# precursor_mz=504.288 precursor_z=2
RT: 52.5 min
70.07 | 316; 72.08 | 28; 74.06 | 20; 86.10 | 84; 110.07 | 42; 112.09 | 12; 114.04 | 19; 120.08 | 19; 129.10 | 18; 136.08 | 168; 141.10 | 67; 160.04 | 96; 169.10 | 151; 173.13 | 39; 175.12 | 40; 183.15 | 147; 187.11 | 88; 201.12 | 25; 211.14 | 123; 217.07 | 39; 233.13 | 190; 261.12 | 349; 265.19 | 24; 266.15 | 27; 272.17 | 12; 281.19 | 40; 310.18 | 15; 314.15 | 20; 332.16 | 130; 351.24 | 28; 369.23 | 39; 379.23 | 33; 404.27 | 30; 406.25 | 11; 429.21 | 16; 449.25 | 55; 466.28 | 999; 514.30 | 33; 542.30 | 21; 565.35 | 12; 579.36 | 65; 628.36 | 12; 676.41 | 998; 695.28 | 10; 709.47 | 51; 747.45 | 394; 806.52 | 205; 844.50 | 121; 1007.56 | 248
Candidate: YPAPIPPPR
Estimated confidence: near certain, 99%
Mods: none | Theoretical neutral mass: 1006.5600 Da | Explained intensity: 80% | Bonds covered: 8 of 8 | Species: Homo sapiens | Precursor neutral mass: 1006.561 Da
Ion assignments:
mz,ion
70.07,immonium P
86.10,immonium L/I
112.09,immonium R-NH3
136.08,immonium Y
141.10,internal-PA-CO
169.10,internal-PA
175.12,y1
183.15,internal-PI-CO
211.14,internal-PI
233.13,a2
261.12,b2
266.15,internal-PAP
272.17,y2
314.15,b3-H2O
332.16,b3
369.23,y3
379.23,internal-PAPI
429.21,b4
449.25,y4-NH3
466.28,y4
514.30,a5
542.30,b5
579.36,y5
676.41,y6
747.45,y7
844.50,y8

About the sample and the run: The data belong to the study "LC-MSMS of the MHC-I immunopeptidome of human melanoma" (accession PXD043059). Species of origin: Homo sapiens. Recorded for this sample: extract: MHC class I immunoprecipitated peptides. The experiment did not involve protease digestion of the sample. The peptides were measured on orbitrap.